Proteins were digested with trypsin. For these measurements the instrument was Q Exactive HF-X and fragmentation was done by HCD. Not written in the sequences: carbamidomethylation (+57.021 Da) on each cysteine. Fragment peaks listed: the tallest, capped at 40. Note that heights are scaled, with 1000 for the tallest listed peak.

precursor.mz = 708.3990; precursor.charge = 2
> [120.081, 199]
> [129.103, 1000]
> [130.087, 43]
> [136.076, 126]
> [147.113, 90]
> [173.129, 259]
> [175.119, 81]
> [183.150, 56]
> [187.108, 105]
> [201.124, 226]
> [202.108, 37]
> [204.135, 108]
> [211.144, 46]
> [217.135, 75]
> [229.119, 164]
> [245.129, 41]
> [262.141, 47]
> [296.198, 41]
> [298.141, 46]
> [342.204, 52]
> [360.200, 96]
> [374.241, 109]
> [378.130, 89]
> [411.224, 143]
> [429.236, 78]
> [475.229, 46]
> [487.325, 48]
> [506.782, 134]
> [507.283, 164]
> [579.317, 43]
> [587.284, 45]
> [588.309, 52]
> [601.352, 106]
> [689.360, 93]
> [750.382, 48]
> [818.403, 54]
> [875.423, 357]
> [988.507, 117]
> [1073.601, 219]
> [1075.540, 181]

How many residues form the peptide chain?
Residue count: 13.

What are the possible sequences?
DVKPDNFLIGLGK
Match confidence: secure

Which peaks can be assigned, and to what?
- y1 +K, 147.113
- y2 +G, 204.135
- y4 +GL, 374.241
- y5 +I, 487.325
- y10, 1073.601
- y11++ +K, 601.352
- y1-H2O, 129.103
- y1-NH3, 130.087
- a2, 187.108
- int. PDNFL, 587.284
- immonium F, 120.081
Probably co-isolated: LDISLGETLDANR [z=2] - y1 175.119, b2 229.119, b3 342.204, y3 360.200, b4 429.236, y4 475.229, y5 588.309, y6 689.360, y7 818.403, y8 875.423, y9 988.507, y10 1075.540